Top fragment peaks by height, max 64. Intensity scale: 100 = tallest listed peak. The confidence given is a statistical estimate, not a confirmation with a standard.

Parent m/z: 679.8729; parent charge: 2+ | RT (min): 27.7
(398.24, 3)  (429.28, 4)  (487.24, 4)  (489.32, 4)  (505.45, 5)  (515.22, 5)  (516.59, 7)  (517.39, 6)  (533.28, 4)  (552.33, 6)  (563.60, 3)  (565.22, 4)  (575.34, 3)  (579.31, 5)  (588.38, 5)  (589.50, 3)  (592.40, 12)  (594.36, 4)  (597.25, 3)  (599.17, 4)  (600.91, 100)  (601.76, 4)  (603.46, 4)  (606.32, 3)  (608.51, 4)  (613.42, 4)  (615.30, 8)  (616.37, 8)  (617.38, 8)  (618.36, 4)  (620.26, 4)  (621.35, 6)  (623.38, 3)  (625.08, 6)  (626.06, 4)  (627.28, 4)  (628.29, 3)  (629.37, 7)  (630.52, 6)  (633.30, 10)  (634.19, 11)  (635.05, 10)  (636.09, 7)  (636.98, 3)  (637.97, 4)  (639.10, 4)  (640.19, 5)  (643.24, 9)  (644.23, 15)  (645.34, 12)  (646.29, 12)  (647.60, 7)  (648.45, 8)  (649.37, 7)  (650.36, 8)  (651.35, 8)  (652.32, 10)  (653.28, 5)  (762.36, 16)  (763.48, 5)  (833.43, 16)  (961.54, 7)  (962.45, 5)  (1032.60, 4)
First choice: SAPAAQASSVVSKR
P(correct): 99%
Lower-ranked matches: none in contention
Mods: none; Chemical formula: C56H99N19O20; Precursor error: -0.1 ppm; Matched intensity: 35%; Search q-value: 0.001; Protein's organism: Trypanosoma cruzi; Order not shown by the fragments: S1-A2, P3-A4, V11-R14
Fragment assignments: {"y12++": 600.91, "y8+": 833.43, "y7+": 762.36, "y9+": 961.54, "b7-H2O+": 579.31, "y5+": 588.38, "y9+ iso1": 962.45, "y7+ iso1": 763.48, "y10+": 1032.60, "y4+": 489.32, "b7+": 597.25, "b5+": 398.24}

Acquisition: Taxonomy: Trypanosoma cruzi Dm28c. Sample details: strain: Dm28c; genotype: wild type. The protein sample was treated with trypsin for digestion. The peptides were measured on LTQ Orbitrap XL ETD. Low-resolution MS/MS; allow 0.5 m/z on fragment masses.